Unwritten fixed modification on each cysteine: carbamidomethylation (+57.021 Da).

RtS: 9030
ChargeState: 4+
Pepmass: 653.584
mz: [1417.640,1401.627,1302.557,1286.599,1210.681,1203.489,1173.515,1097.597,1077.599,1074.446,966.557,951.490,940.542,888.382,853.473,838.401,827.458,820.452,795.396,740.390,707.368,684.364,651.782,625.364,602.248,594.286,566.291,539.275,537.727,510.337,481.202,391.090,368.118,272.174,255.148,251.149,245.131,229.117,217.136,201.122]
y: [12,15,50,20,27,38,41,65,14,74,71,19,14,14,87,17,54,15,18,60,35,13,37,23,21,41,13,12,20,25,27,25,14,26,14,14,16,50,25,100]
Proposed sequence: VEGELRDICDDVLMLLDDHLIK
Certainty: 0.90
Modifications: only the fixed ones
Formula: C112H187N29O38S2
Theoretical neutral mass: 2610.3033 Da
Explained intensity: 58%
Protein: 14-3-3 domain-containing protein (ywhaq, A0A671YPV9)
Residues: 99-120
Species: Sparus aurata
Neutral mass: 2610.307 Da
Order not fixed by the main ion series: V1-E2, G3-R6, D7-D11, H19-K22
Peak assignments: 201.122: a2 | 217.136: int LM-CO | 229.117: b2 | 245.131: int LM | 251.149: int HL | 368.118: int DDH | 391.090: int CDD | 481.202: int LDDH | 510.337: y4 | 625.364: y5 | 651.782: b11++ | 684.364: b6 | 740.390: y6 | 853.473: y7 | 966.557: y8 | 1097.597: y9 | 1210.681: y10 | 1302.557: b11 | 1401.627: b12

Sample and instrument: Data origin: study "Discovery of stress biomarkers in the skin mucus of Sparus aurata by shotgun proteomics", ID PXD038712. This one is from Sparus aurata. Sample details: material: skin mucus; treatment: hypoxia. Digestion: trypsin. Analysis was carried out on Q Exactive.